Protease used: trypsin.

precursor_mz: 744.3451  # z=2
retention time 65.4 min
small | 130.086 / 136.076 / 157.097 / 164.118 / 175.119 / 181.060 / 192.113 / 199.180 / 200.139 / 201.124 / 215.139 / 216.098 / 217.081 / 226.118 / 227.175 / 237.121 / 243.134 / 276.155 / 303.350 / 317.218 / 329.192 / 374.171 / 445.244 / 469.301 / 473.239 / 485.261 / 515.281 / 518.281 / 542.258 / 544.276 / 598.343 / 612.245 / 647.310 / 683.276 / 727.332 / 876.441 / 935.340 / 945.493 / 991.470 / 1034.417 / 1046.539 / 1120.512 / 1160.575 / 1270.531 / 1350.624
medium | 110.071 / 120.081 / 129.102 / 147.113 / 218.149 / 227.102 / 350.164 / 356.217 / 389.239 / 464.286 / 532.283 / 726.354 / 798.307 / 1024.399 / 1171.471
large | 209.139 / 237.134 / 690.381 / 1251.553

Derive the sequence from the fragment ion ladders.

The precursor ion at m/z 744.3451 carries charge 2+, so its neutral mass is 1486.676 Da.

Reading the y ions from the C-terminus, with water plus a proton (19.018) as the start:
y1 147.113: +128.095 = K
y2 218.149: +71.036 = A
y3 317.218: +99.069 = V
y4 464.286: +147.068 = F
y6 690.381: +226.095 = a gap that may be E + P (this step gives no order)
y 876.441: +186.060 = a gap that may be W, or A + D, or E + G (this step gives no order)
y 991.470: +115.029 = D
y 1120.512: +129.042 = E
y 1251.553: +131.041 = M
y 1350.624: +99.071 = V
Remaining mass between the last y ion and MH+: 137.06 = H

b ions, from the N-terminus, starting at a proton (1.007):
b2 237.134: +236.127 = a gap that may be H + V (this step gives no order)
b 612.245: +375.111 = a gap, not read here
b 683.276: +71.031 = A
b 798.307: +115.031 = D
b 1024.399: +226.092 = a gap that may be E + P (this step gives no order)
b 1171.471: +147.072 = F
b 1270.531: +99.060 = V
From the end of the b ladder to the whole peptide (MH+, less water): 199.14 = a gap that may be A + K (this step gives no order)

Partial sequence: HVMEDAD[226.092]FVAK.

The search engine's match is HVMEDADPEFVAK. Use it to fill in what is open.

226.092 = PE (calculated 226.095)
Peptide mass: 1486.676 Da (calculated).

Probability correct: 99%
Labelled peaks: 147.113 [y1] | 218.149 [y2] | 317.218 [y3] | 464.286 [y4] | 690.381 [y6] | 876.441 [y8] | 991.470 [y9] | 1120.512 [y10] | 1251.553 [y11] | 1350.624 [y12] | 237.134 [b2] | 612.245 [b5] | 683.276 [b6] | 798.307 [b7] | 1024.399 [b9] | 1171.471 [b10] | 1270.531 [b11] | 129.102 [y1-H2O] | 130.086 [y1-NH3] | 200.139 [y2-H2O] | 201.124 [y2-NH3] | 350.164 [b3-H2O] | 209.139 [a2] | 227.102 [int PE] | 374.171 [int PEF] | 473.239 [int PEFV] | 544.276 [int PEFVA] | 110.071 [Imm-H] | 120.081 [Imm-F]